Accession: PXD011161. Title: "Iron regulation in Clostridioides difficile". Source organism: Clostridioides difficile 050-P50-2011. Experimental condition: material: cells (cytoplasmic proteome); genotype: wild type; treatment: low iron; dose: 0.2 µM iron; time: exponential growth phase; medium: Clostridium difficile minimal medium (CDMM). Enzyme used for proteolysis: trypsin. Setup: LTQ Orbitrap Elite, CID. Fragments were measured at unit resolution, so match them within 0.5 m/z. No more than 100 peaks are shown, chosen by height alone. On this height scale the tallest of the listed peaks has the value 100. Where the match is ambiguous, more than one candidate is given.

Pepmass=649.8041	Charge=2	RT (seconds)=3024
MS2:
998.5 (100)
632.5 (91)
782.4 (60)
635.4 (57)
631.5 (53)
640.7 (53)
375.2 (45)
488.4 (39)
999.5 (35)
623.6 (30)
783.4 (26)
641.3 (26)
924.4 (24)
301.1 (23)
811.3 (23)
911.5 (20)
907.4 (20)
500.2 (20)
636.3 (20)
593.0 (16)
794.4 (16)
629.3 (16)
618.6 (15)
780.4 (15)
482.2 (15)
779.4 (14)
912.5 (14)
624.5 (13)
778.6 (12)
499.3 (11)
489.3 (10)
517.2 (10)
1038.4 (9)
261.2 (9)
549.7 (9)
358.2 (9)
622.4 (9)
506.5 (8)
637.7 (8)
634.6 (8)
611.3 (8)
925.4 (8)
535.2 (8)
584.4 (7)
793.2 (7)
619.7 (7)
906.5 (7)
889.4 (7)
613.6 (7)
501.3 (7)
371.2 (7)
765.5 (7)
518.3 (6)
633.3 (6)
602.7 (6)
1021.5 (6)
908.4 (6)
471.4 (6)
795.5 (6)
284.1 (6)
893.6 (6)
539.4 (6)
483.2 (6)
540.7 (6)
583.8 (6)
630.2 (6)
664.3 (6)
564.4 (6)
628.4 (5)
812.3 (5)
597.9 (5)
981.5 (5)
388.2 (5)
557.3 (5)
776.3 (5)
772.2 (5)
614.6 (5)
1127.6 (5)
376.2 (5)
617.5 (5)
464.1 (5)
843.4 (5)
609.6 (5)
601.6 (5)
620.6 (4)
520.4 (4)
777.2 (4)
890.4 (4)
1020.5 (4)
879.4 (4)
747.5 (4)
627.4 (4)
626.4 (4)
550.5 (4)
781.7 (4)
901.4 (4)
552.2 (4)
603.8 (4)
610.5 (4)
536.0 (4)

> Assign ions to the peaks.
[(261.2, "y2"), (375.2, "y3"), (488.4, "y4"), (635.4, "y5"), (782.4, "y6"), (911.5, "y7"), (998.5, "y8"), (1127.6, "y9"), (593.0, "y10 2+"), (301.1, "b3"), (388.2, "b4"), (517.2, "b5"), (664.3, "b6"), (811.3, "b7"), (924.4, "b8"), (1038.4, "b9"), (358.2, "y3-NH3"), (471.4, "y4-NH3"), (284.1, "b3-NH3"), (371.2, "b4-NH3"), (500.2, "b5-NH3"), (793.2, "b7-H2O"), (906.5, "b8-H2O"), (907.4, "b8-NH3"), (1020.5, "b9-H2O"), (1021.5, "b9-NH3"), (640.7, "precursor-H2O 2+"), (376.2, "y3 isotope"), (489.3, "y4 isotope"), (501.3, "b5-NH3 isotope"), (636.3, "y5 isotope"), (783.4, "y6 isotope"), (812.3, "b7 isotope"), (908.4, "b8-NH3 isotope"), (912.5, "y7 isotope"), (925.4, "b8 isotope"), (999.5, "y8 isotope")]

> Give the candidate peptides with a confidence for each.
NGESEFFLNNK
Confidence: very strong, 99%
Could also be: none close